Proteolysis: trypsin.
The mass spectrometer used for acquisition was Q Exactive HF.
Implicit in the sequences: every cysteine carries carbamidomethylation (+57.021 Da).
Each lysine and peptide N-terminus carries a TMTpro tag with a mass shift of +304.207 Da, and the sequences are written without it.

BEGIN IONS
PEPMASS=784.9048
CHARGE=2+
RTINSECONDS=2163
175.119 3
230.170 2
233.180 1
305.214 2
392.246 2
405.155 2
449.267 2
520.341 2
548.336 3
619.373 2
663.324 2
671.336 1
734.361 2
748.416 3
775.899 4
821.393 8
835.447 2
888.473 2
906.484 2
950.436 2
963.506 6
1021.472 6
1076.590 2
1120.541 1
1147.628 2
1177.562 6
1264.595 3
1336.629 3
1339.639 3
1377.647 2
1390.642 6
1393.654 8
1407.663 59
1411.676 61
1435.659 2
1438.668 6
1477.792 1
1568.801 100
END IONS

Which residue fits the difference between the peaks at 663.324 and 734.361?
They sit 71.037 apart, and that matches alanine (A) (residue mass 71.037).

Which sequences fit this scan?
* SGVAESAGLACSR	0.99

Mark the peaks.
1568.801: precursor | 821.393: y8 | 963.506: b8 | 1021.472: y10 | 1177.562: y12 | 775.899: precursor-H2O^2+ | 748.416: b5 | 548.336: b3 | 175.119: y1 | 950.436: y9 | 1076.590: b9 | 392.246: b1 | 619.373: b4 | 520.341: a3 | 835.447: b6 | 1147.628: b10 | 405.155: y3-NH3 | 305.214: cleaved tag | 888.473: b7-H2O | 734.361: y7 | 663.324: y6 | 449.267: b2 | 906.484: b7 | 1120.541: y11